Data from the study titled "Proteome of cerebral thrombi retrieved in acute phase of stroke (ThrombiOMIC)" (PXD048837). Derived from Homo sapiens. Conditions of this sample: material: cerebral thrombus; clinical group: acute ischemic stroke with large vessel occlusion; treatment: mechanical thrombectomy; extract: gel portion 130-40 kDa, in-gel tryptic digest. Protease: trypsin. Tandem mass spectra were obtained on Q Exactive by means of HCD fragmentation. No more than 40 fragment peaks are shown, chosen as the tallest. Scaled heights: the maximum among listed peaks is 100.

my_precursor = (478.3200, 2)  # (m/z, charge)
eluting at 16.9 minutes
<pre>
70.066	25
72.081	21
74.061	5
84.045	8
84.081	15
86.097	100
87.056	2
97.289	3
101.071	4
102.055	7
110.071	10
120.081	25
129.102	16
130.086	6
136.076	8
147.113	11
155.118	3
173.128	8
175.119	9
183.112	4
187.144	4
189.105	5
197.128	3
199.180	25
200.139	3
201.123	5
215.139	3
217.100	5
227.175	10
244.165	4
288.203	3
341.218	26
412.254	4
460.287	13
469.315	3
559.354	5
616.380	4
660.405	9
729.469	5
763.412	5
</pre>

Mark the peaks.
y1 +K at 147.113 | y2 +P at 244.165 | y3 +P at 341.218 | y4 +K at 469.315 | y5 +F at 616.380 | y6 +L at 729.469 | b2 +LL at 227.175 | y1-18 at 129.102 | y1-17 at 130.086 | a2 at 199.180 | imm P at 70.066 | imm K-17 at 84.081 | imm L/I at 86.097 | imm F at 120.081

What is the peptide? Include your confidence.
LLLFKPPK
How sure: 99%
Other contenders: nothing close

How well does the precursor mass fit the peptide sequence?
The calculated m/z comes out at 478.3206, for an error of -1.2 ppm.

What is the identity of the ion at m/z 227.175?
The peak at m/z 227.175 is b2: the first 2 residues (LL), charge 1+.

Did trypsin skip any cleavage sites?
No missed sites.

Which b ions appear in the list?
b2.